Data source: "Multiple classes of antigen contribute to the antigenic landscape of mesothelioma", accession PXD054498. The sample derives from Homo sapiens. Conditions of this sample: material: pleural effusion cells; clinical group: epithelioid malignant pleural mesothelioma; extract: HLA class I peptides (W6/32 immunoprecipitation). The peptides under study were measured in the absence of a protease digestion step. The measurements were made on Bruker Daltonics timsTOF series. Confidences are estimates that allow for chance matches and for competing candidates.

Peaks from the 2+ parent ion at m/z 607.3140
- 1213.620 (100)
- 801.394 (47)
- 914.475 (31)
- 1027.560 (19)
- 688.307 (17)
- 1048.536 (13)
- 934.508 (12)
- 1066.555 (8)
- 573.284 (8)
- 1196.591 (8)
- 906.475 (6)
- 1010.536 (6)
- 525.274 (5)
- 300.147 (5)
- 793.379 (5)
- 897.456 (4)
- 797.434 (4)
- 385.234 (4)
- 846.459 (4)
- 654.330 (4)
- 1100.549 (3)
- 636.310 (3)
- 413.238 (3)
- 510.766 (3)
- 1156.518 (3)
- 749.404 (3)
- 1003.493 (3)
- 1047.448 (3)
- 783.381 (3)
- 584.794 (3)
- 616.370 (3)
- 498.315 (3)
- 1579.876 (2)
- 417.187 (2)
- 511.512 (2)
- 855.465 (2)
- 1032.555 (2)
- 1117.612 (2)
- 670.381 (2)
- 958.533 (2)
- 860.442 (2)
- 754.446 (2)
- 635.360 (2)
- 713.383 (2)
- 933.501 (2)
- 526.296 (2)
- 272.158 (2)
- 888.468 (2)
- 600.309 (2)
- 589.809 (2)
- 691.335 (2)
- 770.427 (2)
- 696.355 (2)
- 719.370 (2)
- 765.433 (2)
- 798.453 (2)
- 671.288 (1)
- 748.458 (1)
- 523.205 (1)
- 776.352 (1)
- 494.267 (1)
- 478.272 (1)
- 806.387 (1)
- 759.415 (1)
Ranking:
  GELILDRHNF (tentative)
  GELLLDRHNF (tentative)
Precursor neutral mass: 1212.613 Da
Interpreted peaks, taking the likeliest candidate: [(272.158, "a(3)"), (300.147, "b(3)"), (413.238, "b(4)"), (417.187, "y(3)"), (573.284, "y(4)"), (671.288, "y(5)-NH3"), (688.307, "y(5)"), (783.381, "y(6)-H2O"), (797.434, "b(7)"), (801.394, "y(6)"), (897.456, "y(7)-NH3"), (914.475, "y(7)"), (934.508, "b(8)"), (1010.536, "y(8)-NH3"), (1027.560, "y(8)"), (1048.536, "b(9)"), (1213.620, "parent")]